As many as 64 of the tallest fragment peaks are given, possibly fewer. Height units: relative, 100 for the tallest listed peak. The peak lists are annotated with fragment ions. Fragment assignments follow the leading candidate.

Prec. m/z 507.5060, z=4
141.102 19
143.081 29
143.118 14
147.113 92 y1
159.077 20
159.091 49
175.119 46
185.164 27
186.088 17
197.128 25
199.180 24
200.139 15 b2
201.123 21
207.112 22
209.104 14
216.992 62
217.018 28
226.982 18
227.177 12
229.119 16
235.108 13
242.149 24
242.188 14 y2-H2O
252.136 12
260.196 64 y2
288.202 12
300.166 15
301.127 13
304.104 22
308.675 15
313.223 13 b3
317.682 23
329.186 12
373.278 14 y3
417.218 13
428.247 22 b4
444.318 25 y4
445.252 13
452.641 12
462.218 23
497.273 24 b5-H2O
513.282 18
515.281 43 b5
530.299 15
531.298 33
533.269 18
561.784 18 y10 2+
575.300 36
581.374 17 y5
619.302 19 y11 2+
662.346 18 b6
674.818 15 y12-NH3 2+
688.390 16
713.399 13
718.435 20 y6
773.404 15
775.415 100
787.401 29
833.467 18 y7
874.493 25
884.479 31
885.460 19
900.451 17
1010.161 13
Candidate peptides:
#1 AKLDSFQDTGMDHHALLK (confidence 99%)
Modifications: none; Elemental formula: C88H139N25O28S; Theoretical neutral mass: 2025.9942 Da; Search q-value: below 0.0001; Source protein: Nucleobindin 2 (NUCB2, F6Q8A8); Protein positions: 134-151; Taxon: Bos taurus

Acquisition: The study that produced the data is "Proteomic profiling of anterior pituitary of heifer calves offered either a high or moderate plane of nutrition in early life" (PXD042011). Sample from Bos taurus. Conditions of this sample: material: anterior pituitary; treatment: high plane of nutrition; time: 21 weeks of age. Peptides were produced with trypsin as the protease. Instrument and fragmentation method: Q Exactive HF, HCD.